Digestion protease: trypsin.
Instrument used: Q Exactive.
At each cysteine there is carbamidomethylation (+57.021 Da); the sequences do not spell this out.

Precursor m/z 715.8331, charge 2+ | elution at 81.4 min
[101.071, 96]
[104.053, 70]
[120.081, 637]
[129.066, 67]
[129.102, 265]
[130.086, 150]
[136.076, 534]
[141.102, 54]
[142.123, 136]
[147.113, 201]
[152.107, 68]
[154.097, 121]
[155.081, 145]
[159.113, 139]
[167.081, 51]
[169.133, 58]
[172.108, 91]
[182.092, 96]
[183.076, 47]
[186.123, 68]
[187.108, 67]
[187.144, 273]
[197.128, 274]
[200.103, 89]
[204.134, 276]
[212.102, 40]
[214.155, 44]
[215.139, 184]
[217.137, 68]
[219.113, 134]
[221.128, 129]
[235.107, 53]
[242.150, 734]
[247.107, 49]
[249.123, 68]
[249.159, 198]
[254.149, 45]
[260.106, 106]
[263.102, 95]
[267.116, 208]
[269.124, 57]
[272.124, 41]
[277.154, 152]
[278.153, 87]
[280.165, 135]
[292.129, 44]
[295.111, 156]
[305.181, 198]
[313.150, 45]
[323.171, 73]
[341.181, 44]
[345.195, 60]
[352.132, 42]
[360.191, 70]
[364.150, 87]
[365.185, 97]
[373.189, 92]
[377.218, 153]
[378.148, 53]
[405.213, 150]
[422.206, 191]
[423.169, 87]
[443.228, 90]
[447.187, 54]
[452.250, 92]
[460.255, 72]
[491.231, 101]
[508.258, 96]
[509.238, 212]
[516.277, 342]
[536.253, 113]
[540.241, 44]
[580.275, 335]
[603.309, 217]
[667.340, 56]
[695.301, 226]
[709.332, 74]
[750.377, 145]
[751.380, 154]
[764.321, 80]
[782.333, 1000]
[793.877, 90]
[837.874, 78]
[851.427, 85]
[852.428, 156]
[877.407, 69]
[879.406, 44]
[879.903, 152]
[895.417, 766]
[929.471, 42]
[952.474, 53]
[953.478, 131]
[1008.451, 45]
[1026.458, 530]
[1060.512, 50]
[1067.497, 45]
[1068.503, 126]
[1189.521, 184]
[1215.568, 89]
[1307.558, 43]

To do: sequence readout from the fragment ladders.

With a charge of 2+, the precursor at m/z 715.8331 amounts to 1429.652 Da as a neutral molecule.

y ladder (C-terminus first), start = water + proton (19.018):
y1 147.113: +128.095 = K
y2 278.153: +131.040 = M
y3 365.185: +87.032 = S
y4 422.206: +57.021 = G
y5 509.238: +87.032 = S
y6 580.275: +71.037 = A
y7 695.301: +115.026 = D
y8 782.333: +87.032 = S
y9 895.417: +113.084 = L/I
y10 1026.458: +131.041 = M
y11 1189.521: +163.063 = Y
Gap from the last y ion to MH+: 241.14 = maybe L/I + Q; order not shown

The b series is read from the N-terminus and starts from a proton (1.007):
b(n) 129.066: +128.059 = maybe Q, or A + G; order not shown
b(n) 242.150: +113.084 = L/I
b(n) 405.213: +163.063 = Y
b(n) 536.253: +131.040 = M

Sequence with mass gaps: [gap 128.059]LYMLSDASGSMK. L = Leu or Ile.

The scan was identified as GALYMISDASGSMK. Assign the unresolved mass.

GA weighs 128.059, for the gap of 128.059.
Whole peptide: calculated 1429.658 Da, measured 1429.652.

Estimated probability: 0.99
Explained peaks:
147.113 y(1)
278.153 y(2)
365.185 y(3)
422.206 y(4)
509.238 y(5)
580.275 y(6)
695.301 y(7)
782.333 y(8)
895.417 y(9)
1026.458 y(10)
1189.521 y(11)
129.066 b(2)
242.150 b(3)
405.213 b(4)
536.253 b(5)
129.102 y(1)-H2O
130.086 y(1)-NH3
491.231 y(5)-H2O
764.321 y(8)-H2O
877.407 y(9)-H2O
1008.451 y(10)-H2O
101.071 a(2)
214.155 a(3)
377.218 a(4)
508.258 a(5)
249.159 internal LY-CO
267.116 internal YM-CO
277.154 internal LY
295.111 internal YM
447.187 internal MISD
104.053 imm M
136.076 imm Y
Probably co-isolated: LTFDTTFSPNTGK, 2+, precursor 714.85. Ions: y(2) 204.134, b(2) 215.139, y(3) 305.181, y(5) 516.277, y(6) 603.309, y(7) 750.377, y(8) 851.427, y(9) 952.474, y(10) 1067.497